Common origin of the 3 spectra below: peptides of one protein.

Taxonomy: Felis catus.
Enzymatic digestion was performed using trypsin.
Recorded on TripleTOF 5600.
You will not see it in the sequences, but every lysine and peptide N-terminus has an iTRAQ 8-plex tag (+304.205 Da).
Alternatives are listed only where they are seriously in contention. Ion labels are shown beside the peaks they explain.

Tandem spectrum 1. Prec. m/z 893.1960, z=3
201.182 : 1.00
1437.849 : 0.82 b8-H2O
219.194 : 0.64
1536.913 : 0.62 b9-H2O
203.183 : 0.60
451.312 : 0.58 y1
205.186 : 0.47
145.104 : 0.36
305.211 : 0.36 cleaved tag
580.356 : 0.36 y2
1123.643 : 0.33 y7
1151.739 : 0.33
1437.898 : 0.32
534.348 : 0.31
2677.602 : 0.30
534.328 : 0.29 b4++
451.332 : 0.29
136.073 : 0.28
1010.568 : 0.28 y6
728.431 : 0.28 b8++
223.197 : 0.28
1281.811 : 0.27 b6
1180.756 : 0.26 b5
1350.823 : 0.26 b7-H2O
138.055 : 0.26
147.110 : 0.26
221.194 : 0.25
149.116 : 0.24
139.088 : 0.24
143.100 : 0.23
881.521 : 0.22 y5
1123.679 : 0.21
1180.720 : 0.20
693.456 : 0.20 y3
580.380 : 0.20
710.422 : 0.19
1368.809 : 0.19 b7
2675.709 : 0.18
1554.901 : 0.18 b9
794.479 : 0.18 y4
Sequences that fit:
1. KTTQLTSSVLESTLEK | confident

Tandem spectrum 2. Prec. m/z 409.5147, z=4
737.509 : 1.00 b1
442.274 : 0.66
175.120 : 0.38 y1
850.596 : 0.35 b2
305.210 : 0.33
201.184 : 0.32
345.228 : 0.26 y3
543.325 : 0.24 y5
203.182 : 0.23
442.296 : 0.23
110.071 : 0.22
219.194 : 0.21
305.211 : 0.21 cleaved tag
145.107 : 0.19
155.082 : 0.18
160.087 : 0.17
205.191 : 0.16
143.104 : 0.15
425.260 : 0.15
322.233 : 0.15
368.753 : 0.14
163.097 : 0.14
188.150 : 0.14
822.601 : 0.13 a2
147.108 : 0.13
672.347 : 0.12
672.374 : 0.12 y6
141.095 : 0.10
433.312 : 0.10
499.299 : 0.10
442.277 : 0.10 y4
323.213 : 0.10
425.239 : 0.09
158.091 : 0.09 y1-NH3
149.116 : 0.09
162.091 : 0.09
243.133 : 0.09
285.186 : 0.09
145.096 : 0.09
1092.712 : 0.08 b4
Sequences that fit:
1. KIIETPGIR | confident

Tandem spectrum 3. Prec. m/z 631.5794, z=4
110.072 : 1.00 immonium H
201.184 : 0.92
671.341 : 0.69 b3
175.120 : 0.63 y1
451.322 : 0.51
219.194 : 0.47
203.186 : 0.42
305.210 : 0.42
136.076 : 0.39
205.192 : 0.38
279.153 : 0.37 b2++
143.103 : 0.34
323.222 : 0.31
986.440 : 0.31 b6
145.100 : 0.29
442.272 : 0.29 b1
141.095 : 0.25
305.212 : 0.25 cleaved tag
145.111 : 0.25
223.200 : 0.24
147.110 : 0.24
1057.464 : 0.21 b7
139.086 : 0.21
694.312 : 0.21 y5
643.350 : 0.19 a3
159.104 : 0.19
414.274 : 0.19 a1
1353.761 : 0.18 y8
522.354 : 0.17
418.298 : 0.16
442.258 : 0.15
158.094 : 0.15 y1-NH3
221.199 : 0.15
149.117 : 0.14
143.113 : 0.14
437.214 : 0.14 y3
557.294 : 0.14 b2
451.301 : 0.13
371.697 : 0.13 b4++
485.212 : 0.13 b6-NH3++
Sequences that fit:
1. HDNAEDALNLKQEFDR | confident

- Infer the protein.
  PROP1-like PPR domain-containing protein (LRPPRC, A0ABI7XU63).

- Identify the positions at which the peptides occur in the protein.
  KTTQLTSSVLESTLEK (665-680), HDNAEDALNLKQEFDR (734-749), KIIETPGIR (919-927).

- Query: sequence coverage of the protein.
  The sequence coverage is 41 of 1404 residues, equal to 3%.